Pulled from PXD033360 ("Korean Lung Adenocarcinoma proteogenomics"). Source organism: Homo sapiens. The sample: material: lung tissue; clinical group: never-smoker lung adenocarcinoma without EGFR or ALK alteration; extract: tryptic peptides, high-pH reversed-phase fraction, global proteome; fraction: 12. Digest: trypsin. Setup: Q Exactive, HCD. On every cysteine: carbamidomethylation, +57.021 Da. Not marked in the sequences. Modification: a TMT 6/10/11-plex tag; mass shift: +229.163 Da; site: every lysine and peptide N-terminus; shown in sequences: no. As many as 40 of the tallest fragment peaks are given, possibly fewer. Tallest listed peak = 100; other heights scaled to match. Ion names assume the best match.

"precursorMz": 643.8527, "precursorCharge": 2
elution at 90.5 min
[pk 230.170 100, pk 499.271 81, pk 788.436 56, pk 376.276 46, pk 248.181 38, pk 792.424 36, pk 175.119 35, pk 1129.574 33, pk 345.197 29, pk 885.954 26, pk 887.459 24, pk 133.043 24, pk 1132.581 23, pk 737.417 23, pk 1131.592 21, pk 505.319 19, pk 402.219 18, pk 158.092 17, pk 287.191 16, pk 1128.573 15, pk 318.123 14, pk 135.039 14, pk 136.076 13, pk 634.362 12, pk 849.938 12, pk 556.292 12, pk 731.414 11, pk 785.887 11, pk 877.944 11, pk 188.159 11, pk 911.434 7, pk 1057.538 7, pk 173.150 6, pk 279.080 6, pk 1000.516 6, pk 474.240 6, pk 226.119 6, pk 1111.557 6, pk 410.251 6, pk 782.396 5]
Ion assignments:
- tag ion, 230.170
- b1, 287.191
- y1, 376.276
- b3, 499.271
- y2, 505.319
- b4, 556.292
- y3, 634.362
- y4, 731.414
- b6, 782.396
- y5, 788.436
- b7, 911.434
- y7, 1000.516
Proposed peptide: GPDGPEEK
Match confidence: confident, 99%
Could also be: -
PTMs: only the fixed ones; Chemical formula: C50[13C]8H93N11[15N]2O19; Bonds covered: 6 of 7; From protein: U1 small nuclear ribonucleoprotein 70 kDa (SNRNP70, P08621); Protein positions: 339-346; Taxon: Homo sapiens